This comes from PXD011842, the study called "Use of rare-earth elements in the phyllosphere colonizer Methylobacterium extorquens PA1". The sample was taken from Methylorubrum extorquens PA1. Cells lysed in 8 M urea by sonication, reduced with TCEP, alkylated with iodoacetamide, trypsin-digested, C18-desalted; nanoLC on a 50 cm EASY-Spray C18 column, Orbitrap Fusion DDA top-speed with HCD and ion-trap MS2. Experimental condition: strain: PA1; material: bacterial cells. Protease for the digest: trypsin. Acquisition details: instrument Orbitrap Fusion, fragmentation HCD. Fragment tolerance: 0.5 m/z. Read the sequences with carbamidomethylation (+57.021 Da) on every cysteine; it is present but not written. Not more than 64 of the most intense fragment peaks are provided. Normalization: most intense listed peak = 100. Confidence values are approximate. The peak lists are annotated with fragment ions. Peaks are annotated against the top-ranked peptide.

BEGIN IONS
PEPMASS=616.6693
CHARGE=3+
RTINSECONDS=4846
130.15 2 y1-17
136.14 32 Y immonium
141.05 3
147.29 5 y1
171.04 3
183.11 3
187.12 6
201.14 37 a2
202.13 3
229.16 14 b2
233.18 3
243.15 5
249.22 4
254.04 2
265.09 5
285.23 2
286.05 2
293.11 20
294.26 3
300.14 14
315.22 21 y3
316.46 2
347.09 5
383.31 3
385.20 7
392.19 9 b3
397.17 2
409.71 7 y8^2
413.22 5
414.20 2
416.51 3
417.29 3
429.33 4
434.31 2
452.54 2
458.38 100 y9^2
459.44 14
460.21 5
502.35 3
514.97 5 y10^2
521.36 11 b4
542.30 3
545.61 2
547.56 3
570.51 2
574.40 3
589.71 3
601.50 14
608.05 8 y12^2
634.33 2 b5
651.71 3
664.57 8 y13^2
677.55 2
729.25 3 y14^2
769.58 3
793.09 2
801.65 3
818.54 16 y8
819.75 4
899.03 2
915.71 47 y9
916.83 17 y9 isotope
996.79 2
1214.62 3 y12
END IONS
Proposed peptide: DLYELGEIPPLGHVPAK (very high)
Formula: C86H134N20O25
Calculated monoisotopic mass: 1846.9829 Da
Intensity explained: 64%
Backbone bonds with an ion: 9 of 16
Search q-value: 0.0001
Source protein: Alcohol dehydrogenase (adhA, Q49134)
Organism: Methylorubrum extorquens
Stretches of unproven order: D1-L2, G6-E7, P10-V14, P15-A16